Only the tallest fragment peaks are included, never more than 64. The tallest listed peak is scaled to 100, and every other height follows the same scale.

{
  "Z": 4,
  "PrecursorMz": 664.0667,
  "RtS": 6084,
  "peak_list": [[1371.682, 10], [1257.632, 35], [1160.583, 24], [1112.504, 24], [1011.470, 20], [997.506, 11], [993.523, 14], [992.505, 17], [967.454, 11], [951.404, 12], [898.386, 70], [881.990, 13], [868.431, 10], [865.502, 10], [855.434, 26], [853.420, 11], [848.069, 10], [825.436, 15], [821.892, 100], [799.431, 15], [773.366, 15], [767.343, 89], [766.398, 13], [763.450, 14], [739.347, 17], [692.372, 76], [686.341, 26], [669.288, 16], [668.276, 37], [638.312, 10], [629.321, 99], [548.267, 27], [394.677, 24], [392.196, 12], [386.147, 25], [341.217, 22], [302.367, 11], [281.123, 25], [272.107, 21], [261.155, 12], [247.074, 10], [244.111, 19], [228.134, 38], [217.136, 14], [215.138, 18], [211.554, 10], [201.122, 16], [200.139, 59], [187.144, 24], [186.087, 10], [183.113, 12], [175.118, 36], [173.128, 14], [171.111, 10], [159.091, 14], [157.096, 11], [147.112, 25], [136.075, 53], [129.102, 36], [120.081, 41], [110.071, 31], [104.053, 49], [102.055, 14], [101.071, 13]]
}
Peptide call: THEGWGVMLPC[Propionamide]NPPAHYPGLSYR (confidence 0.90)
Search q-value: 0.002
Measured neutral mass: 2652.238 Da
Residues whose order the peaks leave open: T1-G6, P14-H16, P18-Y22
Ion assignments:
ion	m/z
y1	175.118
y6	692.372
y7	855.434
y10	1160.583
y11	1257.632
y11^2+	629.321
y12	1371.682
y12^2+	686.341
y13^2+	773.366
y14^2+	821.892
y14^3+	548.267
b6	668.276
b7	767.343
b8	898.386
b9	1011.470
a7	739.347
internal GV-CO	129.102
internal GV	157.096
internal GL	171.111
internal LS-CO	173.128
internal LS-H2O	183.113
internal LS	201.122
internal GW	244.111
internal PC[Propionamide]	272.107
internal PC[Propionamide]N	386.147
imm. E	102.055
imm. M	104.053
imm. H	110.071
imm. Y	136.075
imm. W	159.091
b6 isotope	669.288

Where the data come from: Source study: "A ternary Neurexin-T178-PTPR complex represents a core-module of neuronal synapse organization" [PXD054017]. Species listed for the study: Mus musculus and Rattus norvegicus. Recorded for this sample: material: brain membrane fraction; treatment: none (input membranes); method: Q Exactive HF-X, HCD top25. enzyme=trypsin. Method used for fragmentation: HCD.